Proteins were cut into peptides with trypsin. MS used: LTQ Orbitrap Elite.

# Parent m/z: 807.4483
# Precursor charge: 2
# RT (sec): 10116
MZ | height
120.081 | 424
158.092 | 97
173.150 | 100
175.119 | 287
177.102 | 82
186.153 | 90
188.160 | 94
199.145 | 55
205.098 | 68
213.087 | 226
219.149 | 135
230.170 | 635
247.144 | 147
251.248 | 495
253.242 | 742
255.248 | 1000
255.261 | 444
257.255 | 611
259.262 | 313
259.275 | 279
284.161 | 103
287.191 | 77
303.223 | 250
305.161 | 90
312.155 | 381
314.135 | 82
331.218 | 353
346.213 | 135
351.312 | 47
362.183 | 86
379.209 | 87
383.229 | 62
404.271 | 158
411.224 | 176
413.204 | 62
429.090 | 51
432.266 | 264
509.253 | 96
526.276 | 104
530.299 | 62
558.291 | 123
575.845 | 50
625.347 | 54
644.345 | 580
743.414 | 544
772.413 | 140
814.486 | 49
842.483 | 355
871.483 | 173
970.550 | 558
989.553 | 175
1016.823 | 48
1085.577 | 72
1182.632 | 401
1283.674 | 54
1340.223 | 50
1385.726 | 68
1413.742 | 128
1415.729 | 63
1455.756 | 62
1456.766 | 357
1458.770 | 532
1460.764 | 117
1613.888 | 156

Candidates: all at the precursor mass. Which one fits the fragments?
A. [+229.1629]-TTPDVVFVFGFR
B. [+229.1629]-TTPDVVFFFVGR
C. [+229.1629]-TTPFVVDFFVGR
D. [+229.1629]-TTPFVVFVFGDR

A ([+229.1629]-TTPDVVFVFGFR). Ion matches (b and y): 16 for A, 14 for B, 8 for C and 6 for D.

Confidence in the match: secure, 99%
Peak identities: immonium F (120.08), y1-NH3 (158.09), y1 (175.12), intact tag (230.17), a1 (303.22), y2-NH3 (305.16), internal-PDV (312.16), internal-TPD (314.14), b1 (331.22), internal-VVF (346.21), y3-NH3 (362.18), y3 (379.21), a2 (404.27), internal-PDVV (411.22), internal-TPDV (413.20), b2 (432.27), y4-NH3 (509.25), y4 (526.28), internal-PDVVF (558.29), y5 (625.35), b4 (644.35), b5 (743.41), y6 (772.41), a6 (814.49), b6 (842.48), y7 (871.48), y8 (970.55), b7 (989.55), y9 (1085.58), y10 (1182.63), y11 (1283.67), prec (1613.89)